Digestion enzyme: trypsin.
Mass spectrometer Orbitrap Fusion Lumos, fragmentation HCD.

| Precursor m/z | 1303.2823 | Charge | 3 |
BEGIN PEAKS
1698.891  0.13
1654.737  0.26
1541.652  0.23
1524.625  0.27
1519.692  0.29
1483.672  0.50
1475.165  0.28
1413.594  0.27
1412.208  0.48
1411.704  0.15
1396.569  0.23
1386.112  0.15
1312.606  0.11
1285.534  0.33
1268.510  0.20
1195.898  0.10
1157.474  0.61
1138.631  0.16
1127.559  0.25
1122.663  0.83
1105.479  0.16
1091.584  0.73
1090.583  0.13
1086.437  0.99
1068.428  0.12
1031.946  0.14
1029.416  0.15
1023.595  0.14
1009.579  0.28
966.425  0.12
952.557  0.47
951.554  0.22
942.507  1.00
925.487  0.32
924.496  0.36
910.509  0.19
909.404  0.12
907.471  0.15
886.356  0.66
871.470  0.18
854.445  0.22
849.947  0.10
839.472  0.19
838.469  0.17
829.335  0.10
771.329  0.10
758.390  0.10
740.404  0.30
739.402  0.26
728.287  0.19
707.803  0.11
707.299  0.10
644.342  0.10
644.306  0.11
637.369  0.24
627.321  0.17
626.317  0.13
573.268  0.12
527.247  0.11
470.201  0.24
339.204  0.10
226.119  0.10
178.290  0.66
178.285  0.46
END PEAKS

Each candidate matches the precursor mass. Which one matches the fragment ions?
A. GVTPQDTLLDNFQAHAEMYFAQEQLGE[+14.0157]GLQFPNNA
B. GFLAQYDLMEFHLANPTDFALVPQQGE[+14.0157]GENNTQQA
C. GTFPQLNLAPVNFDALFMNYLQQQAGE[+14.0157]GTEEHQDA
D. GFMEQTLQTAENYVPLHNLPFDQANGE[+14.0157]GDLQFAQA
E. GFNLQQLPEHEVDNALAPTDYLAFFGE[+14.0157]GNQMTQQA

Result: C, GTFPQLNLAPVNFDALFMNYLQQQAGE[+14.0157]GTEEHQDA. Matched ions (b and y): 1 for A, 0 for B, 24 for C, 0 for D and 0 for E.

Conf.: probable
What each peak is: 470.201 is y4, 728.287 is y6, 829.335 is y7, 886.356 is y8, 1029.416 is y9, 1086.437 is y10, 1157.474 is y11, 1285.534 is y12, 1413.594 is y13, 707.299 is y13²⁺, 1541.652 is y14, 771.329 is y14²⁺, 1654.737 is y15, 909.404 is y16²⁺, 966.425 is y17²⁺, 1031.946 is y18²⁺, 1105.479 is y19²⁺, 1483.672 is y26²⁺, 644.342 is b6, 758.390 is b7, 871.470 is b8, 942.507 is b9, 1138.631 is b11, 1698.891 is b16, 1068.428 is y10-H2O, 1268.510 is y12-NH3, 1396.569 is y13-NH3, 1524.625 is y14-NH3, 1475.165 is y26-NH3²⁺, 627.321 is b6-NH3, 854.445 is b8-NH3, 924.496 is b9-H2O, 925.487 is b9-NH3, 226.119 is int PQ, 339.204 is int PQL, 573.268 is int PVNFD, 637.369 is int PQLNLA, 644.306 is int PVNFDA, 707.803 is y13²⁺+i